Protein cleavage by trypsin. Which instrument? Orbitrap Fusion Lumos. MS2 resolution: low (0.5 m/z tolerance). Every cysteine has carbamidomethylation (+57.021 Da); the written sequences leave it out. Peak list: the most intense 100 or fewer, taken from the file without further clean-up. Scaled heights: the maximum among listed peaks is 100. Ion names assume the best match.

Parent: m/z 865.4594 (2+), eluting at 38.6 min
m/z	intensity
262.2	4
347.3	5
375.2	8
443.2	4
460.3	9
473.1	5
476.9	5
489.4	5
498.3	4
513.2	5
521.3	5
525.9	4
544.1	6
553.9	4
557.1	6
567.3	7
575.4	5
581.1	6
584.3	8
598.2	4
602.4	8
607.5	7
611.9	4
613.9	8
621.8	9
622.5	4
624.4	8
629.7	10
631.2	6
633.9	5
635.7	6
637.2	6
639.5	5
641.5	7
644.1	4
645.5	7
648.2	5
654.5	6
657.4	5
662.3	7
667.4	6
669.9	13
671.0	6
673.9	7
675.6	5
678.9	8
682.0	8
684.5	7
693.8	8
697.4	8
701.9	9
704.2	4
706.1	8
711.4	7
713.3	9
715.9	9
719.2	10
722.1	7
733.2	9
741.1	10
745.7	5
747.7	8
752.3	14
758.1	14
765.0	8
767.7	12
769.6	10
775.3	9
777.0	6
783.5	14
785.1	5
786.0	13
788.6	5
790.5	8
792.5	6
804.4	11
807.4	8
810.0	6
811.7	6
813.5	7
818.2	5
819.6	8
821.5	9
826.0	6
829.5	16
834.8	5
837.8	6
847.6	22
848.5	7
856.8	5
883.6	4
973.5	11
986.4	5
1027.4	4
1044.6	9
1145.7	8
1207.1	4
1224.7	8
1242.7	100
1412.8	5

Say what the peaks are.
{"602.4": "y_5", "973.5": "y_8", "1044.6": "y_9", "1145.7": "y_10", "1242.7": "y_11", "621.8": "y_11(2+)", "1412.8": "y_13", "375.2": "b_4", "584.3": "y_5-H2O", "1224.7": "y_11-H2O", "567.3": "b_6-H2O", "347.3": "a_4", "460.3": "a_5"}

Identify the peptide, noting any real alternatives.
IGFGLPTAELEEGLQR
Certainty: confident

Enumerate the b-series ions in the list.
b4.

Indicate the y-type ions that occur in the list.
y5, y8, y9, y10, y11 and y13.

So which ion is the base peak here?
The ion y_11 accounts for m/z 1242.7: the last 11 residues (PTAELEEGLQR), charge 1+.